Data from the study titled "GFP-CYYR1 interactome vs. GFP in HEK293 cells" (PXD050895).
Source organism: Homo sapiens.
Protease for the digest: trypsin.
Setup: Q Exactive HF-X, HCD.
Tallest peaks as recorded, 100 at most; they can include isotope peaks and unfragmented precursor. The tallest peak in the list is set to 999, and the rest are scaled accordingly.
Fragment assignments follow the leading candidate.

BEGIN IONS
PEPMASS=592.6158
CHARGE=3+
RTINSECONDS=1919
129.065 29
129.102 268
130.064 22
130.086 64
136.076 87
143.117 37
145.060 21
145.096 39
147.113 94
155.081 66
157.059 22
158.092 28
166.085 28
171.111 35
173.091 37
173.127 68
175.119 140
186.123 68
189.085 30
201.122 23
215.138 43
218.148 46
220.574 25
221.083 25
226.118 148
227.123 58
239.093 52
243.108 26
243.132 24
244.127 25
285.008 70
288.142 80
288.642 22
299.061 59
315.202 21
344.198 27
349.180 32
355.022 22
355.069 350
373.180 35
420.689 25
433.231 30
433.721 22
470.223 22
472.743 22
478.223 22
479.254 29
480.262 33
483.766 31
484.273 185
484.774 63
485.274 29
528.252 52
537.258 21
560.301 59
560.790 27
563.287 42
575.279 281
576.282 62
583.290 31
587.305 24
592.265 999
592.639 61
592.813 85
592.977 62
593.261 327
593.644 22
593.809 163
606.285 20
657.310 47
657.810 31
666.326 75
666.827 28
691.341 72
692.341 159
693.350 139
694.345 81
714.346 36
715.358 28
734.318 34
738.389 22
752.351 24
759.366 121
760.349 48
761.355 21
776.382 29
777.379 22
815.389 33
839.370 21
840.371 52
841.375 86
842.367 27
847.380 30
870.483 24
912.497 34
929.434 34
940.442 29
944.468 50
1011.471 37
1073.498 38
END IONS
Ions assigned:
575.279: y5
175.119: y1
288.142: y5(2+)
576.282: y5 M+1
528.252: b10-18(2+)
760.349: y7
1073.498: b10
714.346: b6
373.180: b3
929.434: b8
815.389: b7
349.180: y3
847.380: y8
189.085: a2
158.092: y1-17
288.642: y5(2+) M+1
470.223: b4
478.223: y4
537.258: b10(2+)
761.355: y7 M+1
Candidate: DTRPPFTNSGQPESSR, 99%
Calculated monoisotopic mass: 1774.8234 Da
Precursor error: +1.2 ppm
Share of listed intensity explained: 16%
Backbone bonds with an ion: 11 of 15
Protein match: NHS-like protein 1 (NHSL1, Q5SYE7)
Order taken from the database: D1-R3, P5-F6